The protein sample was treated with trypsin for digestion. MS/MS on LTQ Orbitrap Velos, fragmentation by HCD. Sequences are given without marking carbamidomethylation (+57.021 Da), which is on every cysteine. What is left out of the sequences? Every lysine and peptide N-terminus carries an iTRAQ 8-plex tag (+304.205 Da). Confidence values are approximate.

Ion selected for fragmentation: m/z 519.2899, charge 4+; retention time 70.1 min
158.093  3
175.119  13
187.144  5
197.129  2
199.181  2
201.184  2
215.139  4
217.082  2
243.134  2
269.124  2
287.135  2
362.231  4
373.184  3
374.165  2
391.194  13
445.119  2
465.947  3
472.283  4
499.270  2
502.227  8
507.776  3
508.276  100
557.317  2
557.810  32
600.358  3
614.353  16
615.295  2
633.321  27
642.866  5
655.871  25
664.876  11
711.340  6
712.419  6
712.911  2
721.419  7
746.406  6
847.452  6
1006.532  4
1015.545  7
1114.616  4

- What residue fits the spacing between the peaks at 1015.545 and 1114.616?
  A difference of 99.071 is observed; it matches valine (V), residue mass 99.068.

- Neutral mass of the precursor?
  By the relation M = (m/z − 1.00728) × 4, M is 2073.130 Da.

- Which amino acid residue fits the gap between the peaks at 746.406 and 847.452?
  The observed gap, 101.046, agrees with the residue mass of threonine (T), 101.048.

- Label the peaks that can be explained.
  b7^2 = 508.276, b8^2 = 557.810, y5 = 633.321, b10-18^2 = 655.871, b9^2 = 614.353, y1 = 175.119, y3 = 391.194, b10^2 = 664.876, y4-18 = 502.227, b7 = 1015.545, b11^2 = 721.419, y6 = 746.406, b11-18^2 = 712.419, y7 = 847.452, internal LT-28 = 187.144, b1 = 362.231, internal LT = 215.139, b8 = 1114.616, y3-18 = 373.184, y1-17 = 158.093, b11-17^2 = 712.911, internal LE = 243.134, y3-17 = 374.165, internal ES = 217.082, internal PV = 197.129, b7-18^2 = 499.270, y2-17 = 287.135

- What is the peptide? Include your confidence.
  GPVREGDVLTLLESER - 99%

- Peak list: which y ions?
  y1, y3, y5, y6 and y7.

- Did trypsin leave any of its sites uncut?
  n = 1; after R4.

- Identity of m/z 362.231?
  m/z 362.231 is assigned as b1, that is, the first residue (G), charge 1+.

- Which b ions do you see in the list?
  b1, b7, b8, b9, b10 and b11.